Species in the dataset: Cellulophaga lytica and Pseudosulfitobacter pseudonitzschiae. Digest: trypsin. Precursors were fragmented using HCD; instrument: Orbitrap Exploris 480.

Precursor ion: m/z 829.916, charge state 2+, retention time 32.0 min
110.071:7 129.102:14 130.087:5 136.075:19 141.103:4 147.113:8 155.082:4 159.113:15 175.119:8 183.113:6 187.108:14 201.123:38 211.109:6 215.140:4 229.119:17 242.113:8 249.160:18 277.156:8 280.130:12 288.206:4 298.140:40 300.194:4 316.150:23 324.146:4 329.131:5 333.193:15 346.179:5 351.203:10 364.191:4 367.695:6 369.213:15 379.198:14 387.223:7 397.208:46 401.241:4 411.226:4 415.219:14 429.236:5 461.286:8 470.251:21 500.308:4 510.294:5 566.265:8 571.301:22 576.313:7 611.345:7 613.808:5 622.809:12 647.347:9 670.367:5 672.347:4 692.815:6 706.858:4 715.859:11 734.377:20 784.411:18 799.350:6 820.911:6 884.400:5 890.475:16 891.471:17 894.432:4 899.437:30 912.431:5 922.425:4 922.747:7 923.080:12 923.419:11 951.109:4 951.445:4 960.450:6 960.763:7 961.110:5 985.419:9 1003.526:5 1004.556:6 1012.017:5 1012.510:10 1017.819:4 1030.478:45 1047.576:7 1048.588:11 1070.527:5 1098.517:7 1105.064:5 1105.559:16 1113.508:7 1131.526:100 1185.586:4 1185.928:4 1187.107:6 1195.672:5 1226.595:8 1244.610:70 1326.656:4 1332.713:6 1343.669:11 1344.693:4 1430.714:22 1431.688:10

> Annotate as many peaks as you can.
147.113 is y1 +K; 333.193 is y2 +W; 470.251 is y3 +H; 571.301 is y4 +T; 670.367 is y5 +V; 784.411 is y6 +N; 899.437 is y7 +D; 1030.478 is y8 +M; 1131.526 is y9 +T; 566.265 is y9^2; 1244.610 is y10 +L; 622.809 is y10^2; 1343.669 is y11 +V; 672.347 is y11^2; 1430.714 is y12 +S; 715.859 is y12^2; 229.119 is b2 +EV; 316.150 is b3 +S; 415.219 is b4 +V; 129.102 is y1-H2O; 130.087 is y1-NH3; 1113.508 is y9-H2O; 1226.595 is y10-H2O; 613.808 is y10-H2O^2; 706.858 is y12-H2O^2; 211.109 is b2-H2O; 298.140 is b3-H2O; 397.208 is b4-H2O; 510.294 is b5-H2O; 611.345 is b6-H2O; 1070.527 is b10-H2O; 201.123 is a2; 387.223 is a4; 820.911 is p-H2O^2; 159.113 is int. VS-CO; 187.108 is int. VS; 215.140 is int. LT; 300.194 is int. SVL; 324.146 is int. HW; 346.179 is int. LTM; 401.241 is int. SVLT; 110.071 is imm(H)

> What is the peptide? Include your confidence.
EVSVLTMDNVTHWK
Estimated probability: 99%

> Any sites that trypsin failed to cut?
No, none.

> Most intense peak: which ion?
At m/z 1131.526: y9, corresponding to the last 9 residues (TMDNVTHWK), charge 1+.